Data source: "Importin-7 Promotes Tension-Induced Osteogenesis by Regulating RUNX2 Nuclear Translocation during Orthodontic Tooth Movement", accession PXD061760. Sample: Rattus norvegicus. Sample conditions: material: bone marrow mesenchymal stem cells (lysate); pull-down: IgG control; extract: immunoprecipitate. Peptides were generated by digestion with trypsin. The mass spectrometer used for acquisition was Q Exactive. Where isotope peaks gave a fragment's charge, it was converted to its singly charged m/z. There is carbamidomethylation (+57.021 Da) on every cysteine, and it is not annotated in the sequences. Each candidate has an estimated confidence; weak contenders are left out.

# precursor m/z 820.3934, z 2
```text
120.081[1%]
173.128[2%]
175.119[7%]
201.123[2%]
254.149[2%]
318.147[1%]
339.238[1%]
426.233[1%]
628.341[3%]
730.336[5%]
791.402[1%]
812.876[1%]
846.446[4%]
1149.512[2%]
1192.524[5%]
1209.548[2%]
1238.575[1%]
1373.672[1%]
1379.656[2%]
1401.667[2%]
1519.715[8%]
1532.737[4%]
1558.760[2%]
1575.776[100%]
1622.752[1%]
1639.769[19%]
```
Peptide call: IM[Oxidation]GIPEDEQMGLLR with a sodium ion in place of a proton (+21.982 Da); the site is not settled
Confidence: 0.40
Precursor neutral mass: 1638.772 Da
Fragment annotation: 175.119: y1; 846.446: y7; 1209.548: y10; 1379.656: y12; 318.147: b3; 1192.524: y10-NH3; 254.149: b3-CH4SO; 730.336: b7-CH4SO; 1401.667: b13-CH4SO; 1639.769: precursor